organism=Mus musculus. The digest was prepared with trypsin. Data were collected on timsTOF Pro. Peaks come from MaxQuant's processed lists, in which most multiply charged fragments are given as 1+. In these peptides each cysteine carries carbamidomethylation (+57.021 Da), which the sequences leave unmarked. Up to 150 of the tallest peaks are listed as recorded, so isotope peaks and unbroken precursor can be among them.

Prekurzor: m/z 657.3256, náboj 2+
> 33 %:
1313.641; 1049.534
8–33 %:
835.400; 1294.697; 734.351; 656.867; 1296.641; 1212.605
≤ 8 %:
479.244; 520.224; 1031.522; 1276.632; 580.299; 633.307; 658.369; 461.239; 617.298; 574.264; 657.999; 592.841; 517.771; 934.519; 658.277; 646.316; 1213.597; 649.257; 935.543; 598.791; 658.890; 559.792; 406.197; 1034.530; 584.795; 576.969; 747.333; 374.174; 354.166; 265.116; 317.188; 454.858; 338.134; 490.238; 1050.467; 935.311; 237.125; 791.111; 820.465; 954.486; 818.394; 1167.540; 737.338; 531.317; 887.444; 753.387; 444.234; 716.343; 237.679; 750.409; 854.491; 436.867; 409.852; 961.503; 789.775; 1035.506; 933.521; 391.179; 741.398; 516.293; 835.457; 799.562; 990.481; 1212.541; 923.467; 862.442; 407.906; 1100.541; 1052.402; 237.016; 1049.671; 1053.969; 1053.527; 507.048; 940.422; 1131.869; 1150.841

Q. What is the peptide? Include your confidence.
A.
1) TYK(hib)TTIEEDK (90%)

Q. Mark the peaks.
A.
| m/z | ion |
|---|---|
| 1313.641 | precursor |
| 1049.534 | y8 |
| 835.400 | y7 |
| 734.351 | y6 |
| 1212.605 | y9 |
| 479.244 | b3 |
| 520.224 | y4 |
| 1031.522 | y8-H2O |
| 580.299 | b4 |
| 633.307 | y5 |
| 461.239 | b3-H2O |
| 265.116 | b2 |
| 237.125 | a2 |
| 1167.540 | b9 |
| 716.343 | y6-H2O |
| 391.179 | y3 |
| 923.467 | b7 |

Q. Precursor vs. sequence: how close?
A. m/z (calc) = 657.3272; error = -2.4 ppm.

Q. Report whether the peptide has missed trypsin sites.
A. No.

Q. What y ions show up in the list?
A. y3, y4, y5, y6, y7, y8 and y9.

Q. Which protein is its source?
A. Actin-histidine N-methyltransferase (Setd3, Q91WC0), residues 440 to 449.